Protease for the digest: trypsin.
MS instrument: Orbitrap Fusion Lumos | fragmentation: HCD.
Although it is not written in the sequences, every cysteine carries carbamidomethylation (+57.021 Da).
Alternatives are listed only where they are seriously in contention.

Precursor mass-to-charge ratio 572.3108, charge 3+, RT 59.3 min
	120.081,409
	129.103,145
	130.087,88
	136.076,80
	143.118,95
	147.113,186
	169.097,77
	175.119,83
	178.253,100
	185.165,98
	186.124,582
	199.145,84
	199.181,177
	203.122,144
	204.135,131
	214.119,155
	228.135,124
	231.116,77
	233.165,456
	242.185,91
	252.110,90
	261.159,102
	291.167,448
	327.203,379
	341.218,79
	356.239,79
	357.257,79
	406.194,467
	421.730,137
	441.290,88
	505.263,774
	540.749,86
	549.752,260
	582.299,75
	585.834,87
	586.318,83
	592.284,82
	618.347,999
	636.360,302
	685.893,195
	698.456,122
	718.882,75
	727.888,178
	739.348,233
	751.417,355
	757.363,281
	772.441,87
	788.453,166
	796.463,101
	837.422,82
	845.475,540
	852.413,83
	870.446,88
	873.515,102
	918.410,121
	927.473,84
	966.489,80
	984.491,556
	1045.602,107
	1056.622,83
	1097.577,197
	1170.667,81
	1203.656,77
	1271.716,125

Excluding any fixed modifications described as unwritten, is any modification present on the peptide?
Modifications to report: none.

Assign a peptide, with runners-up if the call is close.
FIGGHGTSIGGIIVDSGK - 99%

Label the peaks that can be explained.
120.081 immonium F; 129.103 y_1-18; 130.087 y_1-17; 147.113 y_1; 186.124 y_2-18; 204.135 y_2; 228.135 internal IGG; 233.165 a_2; 252.110 internal GGH; 261.159 b_2; 291.167 y_3; 341.218 internal IGGI; 406.194 y_4; 505.263 y_5; 618.347 y_6; 718.882 y_16-18(2+); 727.888 y_16(2+); 739.348 b_8-18; 757.363 b_8; 788.453 y_8; 845.475 y_9; 870.446 b_9; 927.473 b_10; 966.489 b_11-18; 984.491 b_11; 1097.577 b_12; 1203.656 y_13